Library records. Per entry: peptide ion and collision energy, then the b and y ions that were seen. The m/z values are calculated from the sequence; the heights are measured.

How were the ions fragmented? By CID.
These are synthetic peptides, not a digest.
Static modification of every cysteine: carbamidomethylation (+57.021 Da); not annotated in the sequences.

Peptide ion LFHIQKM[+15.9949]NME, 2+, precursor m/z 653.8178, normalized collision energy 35
261.160 5 b2
279.101 4 y2
320.184 1 b5 2+
384.232 1 b6 2+
393.144 5 y3
398.219 32 b3
455.212 2 y7 2+
511.303 17 b4
514.771 8 b8 2+
523.742 77 y8 2+
540.179 9 y4
580.291 100 b9 2+
597.276 17 y9 2+
639.361 23 b5
668.274 11 y5
767.456 5 b6
796.333 21 y6
909.417 24 y7
914.492 4 b7
1028.535 7 b8
1046.476 5 y8
1159.575 1 b9
1193.544 1 y9

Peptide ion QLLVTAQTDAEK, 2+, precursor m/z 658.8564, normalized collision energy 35
242.150 6 b2
276.155 1 y2
346.167 1 y6 2+
347.193 3 y3
355.234 15 b3
432.209 1 y8 2+
454.302 7 b4
462.219 5 y4
481.743 5 y9 2+
538.285 17 y10 2+
555.350 4 b5
563.267 11 y5
626.387 4 b6
691.326 17 y6
754.446 2 b7
762.363 34 y7
855.493 1 b8
863.411 100 y8
962.479 33 y9
970.520 1 b9
1041.557 1 b10
1075.563 25 y10
1170.600 3 b11
1188.647 1 y11

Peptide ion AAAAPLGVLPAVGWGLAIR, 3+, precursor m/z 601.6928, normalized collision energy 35
175.119 2 y1
214.119 3 b3
265.176 1 y5 2+
285.156 8 b4
288.203 13 y2
358.216 10 y6 2+
359.240 16 y3
382.208 2 b5
386.727 7 y7 2+
436.261 6 y8 2+
472.324 14 y4
495.293 6 b6
520.306 32 y10 2+
529.346 29 y5
552.314 6 b7
576.848 100 y11 2+
626.382 1 y12 2+
651.382 47 b8
654.893 3 y13 2+
711.435 7 y14 2+
715.425 17 y6
759.961 45 y15 2+
764.466 17 b9
772.446 24 y7
795.480 8 y16 2+
830.998 15 y17 2+
861.519 1 b10
866.517 2 y18 2+
871.515 4 y8
932.556 8 b11
942.552 1 y9
1031.625 6 b12
1039.605 8 y10
1088.646 11 b13
1274.726 1 b14
1331.747 1 b15
1515.868 1 b17